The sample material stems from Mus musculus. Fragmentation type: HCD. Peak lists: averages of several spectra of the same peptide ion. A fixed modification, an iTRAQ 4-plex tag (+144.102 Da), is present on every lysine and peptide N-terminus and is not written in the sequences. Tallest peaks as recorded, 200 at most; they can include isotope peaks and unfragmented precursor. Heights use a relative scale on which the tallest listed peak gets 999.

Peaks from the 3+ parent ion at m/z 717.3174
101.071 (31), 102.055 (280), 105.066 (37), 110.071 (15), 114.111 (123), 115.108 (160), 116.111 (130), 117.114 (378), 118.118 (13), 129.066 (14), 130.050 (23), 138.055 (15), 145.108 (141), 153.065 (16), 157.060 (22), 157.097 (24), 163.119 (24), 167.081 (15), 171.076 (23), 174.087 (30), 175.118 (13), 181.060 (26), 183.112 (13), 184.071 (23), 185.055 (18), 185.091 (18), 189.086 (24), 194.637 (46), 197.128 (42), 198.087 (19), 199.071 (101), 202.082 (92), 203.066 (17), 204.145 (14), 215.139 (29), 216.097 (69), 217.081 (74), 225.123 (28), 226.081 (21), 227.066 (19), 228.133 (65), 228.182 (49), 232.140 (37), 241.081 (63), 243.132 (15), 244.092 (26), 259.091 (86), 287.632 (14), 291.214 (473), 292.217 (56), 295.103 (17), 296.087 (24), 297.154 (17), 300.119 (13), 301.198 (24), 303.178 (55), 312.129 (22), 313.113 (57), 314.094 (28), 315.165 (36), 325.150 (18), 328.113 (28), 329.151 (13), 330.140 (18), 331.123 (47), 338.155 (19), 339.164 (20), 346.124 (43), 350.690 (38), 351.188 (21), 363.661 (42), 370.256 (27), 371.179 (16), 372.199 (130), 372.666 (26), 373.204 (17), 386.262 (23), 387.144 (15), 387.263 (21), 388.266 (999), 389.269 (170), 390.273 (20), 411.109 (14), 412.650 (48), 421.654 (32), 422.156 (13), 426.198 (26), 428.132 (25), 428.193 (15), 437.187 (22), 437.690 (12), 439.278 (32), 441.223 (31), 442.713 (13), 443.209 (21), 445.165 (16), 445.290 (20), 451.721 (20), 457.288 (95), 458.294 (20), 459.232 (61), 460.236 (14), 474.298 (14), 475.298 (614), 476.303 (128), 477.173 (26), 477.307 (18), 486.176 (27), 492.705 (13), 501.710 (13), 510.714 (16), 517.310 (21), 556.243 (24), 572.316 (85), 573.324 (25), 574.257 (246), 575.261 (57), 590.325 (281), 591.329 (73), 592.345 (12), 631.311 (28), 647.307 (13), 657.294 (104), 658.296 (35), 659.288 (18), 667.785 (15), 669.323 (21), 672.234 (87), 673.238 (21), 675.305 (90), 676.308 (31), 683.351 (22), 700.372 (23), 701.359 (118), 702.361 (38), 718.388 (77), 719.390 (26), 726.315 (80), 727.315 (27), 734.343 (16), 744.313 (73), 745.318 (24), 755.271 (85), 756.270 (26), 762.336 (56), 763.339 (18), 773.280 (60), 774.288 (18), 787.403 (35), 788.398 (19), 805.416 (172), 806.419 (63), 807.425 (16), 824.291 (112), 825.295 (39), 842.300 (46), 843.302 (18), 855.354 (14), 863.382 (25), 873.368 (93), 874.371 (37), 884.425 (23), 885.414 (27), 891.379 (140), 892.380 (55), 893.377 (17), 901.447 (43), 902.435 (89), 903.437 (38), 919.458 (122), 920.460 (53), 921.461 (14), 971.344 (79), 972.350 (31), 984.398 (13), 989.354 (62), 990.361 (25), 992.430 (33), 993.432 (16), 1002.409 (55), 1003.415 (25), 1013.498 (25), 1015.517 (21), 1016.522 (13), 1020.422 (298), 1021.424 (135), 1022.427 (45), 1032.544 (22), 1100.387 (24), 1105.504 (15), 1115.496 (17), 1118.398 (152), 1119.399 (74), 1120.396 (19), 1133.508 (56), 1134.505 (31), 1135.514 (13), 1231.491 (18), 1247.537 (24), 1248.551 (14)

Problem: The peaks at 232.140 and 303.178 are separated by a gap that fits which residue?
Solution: Taking the difference yields 71.038, in agreement with alanine (A), residue mass 71.037.

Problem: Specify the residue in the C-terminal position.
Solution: K, that is, lysine.

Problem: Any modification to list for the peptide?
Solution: Yes. To be listed: phosphorylation on S3.

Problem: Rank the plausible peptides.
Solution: SAS(ph)SDTSEELNSQDSPK
Est. probability: 0.85
Runners-up: SASS(ph)DTSEELNSQDSPK (prob. 0.15)

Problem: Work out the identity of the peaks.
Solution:
* 101.071 = imm. Q
* 102.055 = imm. E
* 114.111 = reporter ion
* 115.108 = reporter ion
* 116.111 = reporter ion
* 117.114 = reporter ion
* 118.118 = reporter ion isotope
* 145.108 = cleaved tag
* 157.097 = internal-SP-CO
* 167.081 = internal-SP-H2O
* 171.076 = internal-TS-H2O
* 174.087 = internal-NS-CO
* 184.071 = internal-NS-H2O
* 185.055 = internal-SD-H2O
* 185.091 = internal-SP
* 189.086 = internal-TS
* 194.637 = y2^2+
* 198.087 = internal-SQ-H2O
* 199.071 = internal-DT-H2O
* 202.082 = internal-NS
* 203.066 = internal-SD
* 204.145 = a1
* 215.139 = internal-EL-CO
* 216.097 = internal-SQ
* 217.081 = internal-DT
* 225.123 = internal-EL-H2O
* 228.133 = internal-LN
* 232.140 = b1
* 241.081 = internal-EE-H2O
* 243.132 = internal-EL
* 244.092 = internal-QD
* 259.091 = internal-EE
* 291.214 = y1
* 292.217 = y1 isotope
* 297.154 = internal-LNS-H2O
* 300.119 = internal-DSP
* 303.178 = b2
* 312.129 = internal-NSQ-H2O
* 313.113 = internal-SQD-H2O
* 315.165 = internal-LNS
* 328.113 = internal-SEE-H2O
* 330.140 = internal-NSQ
* 331.123 = internal-SQD
* 346.124 = internal-SEE
* 350.690 = y5-H2O^2+
* 351.188 = y5-H2O^2+ isotope
* 370.256 = y2-H2O
* 372.199 = b3-H3PO4
* 373.204 = b3-H3PO4 isotope
* 388.266 = y2
* 389.269 = y2 isotope
* 390.273 = y2 2nd isotope
* 445.165 = internal-NSQD
* 451.721 = y7-NH3^2+
* 457.288 = y3-H2O
* 458.294 = y3-H2O isotope
* 459.232 = b4-H3PO4
* 460.236 = b4-H3PO4 isotope
* 475.298 = y3
* 476.303 = y3 isotope
* 477.307 = y3 2nd isotope
* 572.316 = y4-H2O
* 573.324 = y4-H2O isotope
* 574.257 = b5-H3PO4
* 575.261 = b5-H3PO4 isotope
* 590.325 = y4
* 591.329 = y4 isotope
* 672.234 = b5
* 673.238 = b5 isotope
* 675.305 = b6-H3PO4
* 676.308 = b6-H3PO4 isotope
* 700.372 = y5-H2O
* 701.359 = y5-NH3
* 702.361 = y5-NH3 isotope
* 755.271 = b6-H2O
* 756.270 = b6-H2O isotope
* 762.336 = b7-H3PO4
* 763.339 = b7-H3PO4 isotope
* 773.280 = b6
* 774.288 = b6 isotope
* 787.403 = y6-H2O
* 788.398 = y6-H2O isotope
* 805.416 = y6
* 806.419 = y6 isotope
* 807.425 = y6 2nd isotope
* 842.300 = b7-H2O
* 843.302 = b7-H2O isotope
* 891.379 = b8-H3PO4
* 892.380 = b8-H3PO4 isotope
* 893.377 = b8-H3PO4 2nd isotope
* 901.447 = y7-H2O
* 902.435 = y7-NH3
* 903.437 = y7-NH3 isotope
* 919.458 = y7
* 920.460 = y7 isotope
* 921.461 = y7 2nd isotope
* 971.344 = b8-H2O
* 972.350 = b8-H2O isotope
* 989.354 = b8
* 990.361 = b8 isotope
* 1015.517 = y8-NH3
* 1016.522 = y8-NH3 isotope
* 1020.422 = b9-H3PO4
* 1021.424 = b9-H3PO4 isotope
* 1022.427 = b9-H3PO4 2nd isotope
* 1032.544 = y8
* 1100.387 = b9-H2O
* 1118.398 = b9
* 1119.399 = b9 isotope
* 1120.396 = b9 2nd isotope
* 1133.508 = b10-H3PO4
* 1134.505 = b10-H3PO4 isotope
* 1135.514 = b10-H3PO4 2nd isotope
* 1231.491 = b10
* 1247.537 = b11-H3PO4
* 1248.551 = b11-H3PO4 isotope

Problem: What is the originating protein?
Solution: Na(+)/H(+) exchange regulatory cofactor NHE-RF1 (Nherf1, P70441), residues 283 to 299.

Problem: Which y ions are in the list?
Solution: y1, y2, y3, y4, y6, y7 and y8.

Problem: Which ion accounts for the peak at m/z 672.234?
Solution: m/z 672.234 is labelled b5, which refers to the first 5 residues (SASSD), charge 1+.